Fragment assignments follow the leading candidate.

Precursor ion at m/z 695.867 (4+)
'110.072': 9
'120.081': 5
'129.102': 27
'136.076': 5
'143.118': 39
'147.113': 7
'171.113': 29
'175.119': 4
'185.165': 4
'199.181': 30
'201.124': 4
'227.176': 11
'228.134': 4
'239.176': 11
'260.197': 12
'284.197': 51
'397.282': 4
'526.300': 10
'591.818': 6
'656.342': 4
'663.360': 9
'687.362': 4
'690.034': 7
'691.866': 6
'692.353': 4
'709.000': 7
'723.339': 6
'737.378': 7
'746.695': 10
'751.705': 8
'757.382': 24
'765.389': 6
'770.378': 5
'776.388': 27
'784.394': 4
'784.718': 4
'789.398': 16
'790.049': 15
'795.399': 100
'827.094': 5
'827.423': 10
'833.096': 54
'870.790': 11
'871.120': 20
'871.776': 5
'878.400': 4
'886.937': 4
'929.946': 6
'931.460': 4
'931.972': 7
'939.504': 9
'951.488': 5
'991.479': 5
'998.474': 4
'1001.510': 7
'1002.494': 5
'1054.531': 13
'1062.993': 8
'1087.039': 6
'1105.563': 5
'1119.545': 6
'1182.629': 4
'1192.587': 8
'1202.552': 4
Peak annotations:
y1 +K: 147.113
y2 +L: 260.197
y4 +HE: 526.300
y5 +H: 663.360
y7 +YL: 939.504
y8 +D: 1054.531
y9 +K: 1182.629
y9^2+: 591.818
y10^2+ +E: 656.342
y12^2+ +FA: 765.389
y14^2+ +NE: 886.937
y16^2+ +TK: 1001.510
y18^2+ +GN: 1087.039
y19^3+ +P: 757.382
y20^3+ +G: 776.388
y21^2+ +G: 1192.587
y21^3+: 795.399
y22^3+ +L: 833.096
y23^3+ +L: 870.790
b2 +GL: 171.113
b3 +L: 284.197
b4 +L: 397.282
y1-H2O: 129.102
a2: 143.118
int. LL-CO: 199.181
int. LL: 227.176
int. LGG: 228.134
imm(H): 110.072
imm(F): 120.081
imm(Y): 136.076
y23^3+ 13C: 871.120
Peptide matches:
- GLLLGGPGNTKNEFAEKDYLHHELK: secure, 99%
Elemental formula: C125H194N34O38 | Calculated monoisotopic mass: 2779.4293 Da | Intensity explained: 73% | Cleavages seen: 17 of 24 | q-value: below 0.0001 | Precursor neutral mass: 2779.439 Da | Stretches of unproven order: G1-L2, G8-N9, T10-K11, N12-E13, F14-A15, Y19-L20, H22-E23

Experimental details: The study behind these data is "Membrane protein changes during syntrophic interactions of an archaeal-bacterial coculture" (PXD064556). The study's record names Nitratidesulfovibrio vulgaris str. Hildenborough and Methanococcus maripaludis S2. Sample details: treatment: monoculture; material: whole cells; medium: CCMA medium, anaerobic, 37 °C; time: stationary phase. The proteins had been digested by trypsin. The instrument in this experiment was Orbitrap Exploris 480; ions were fragmented by HCD.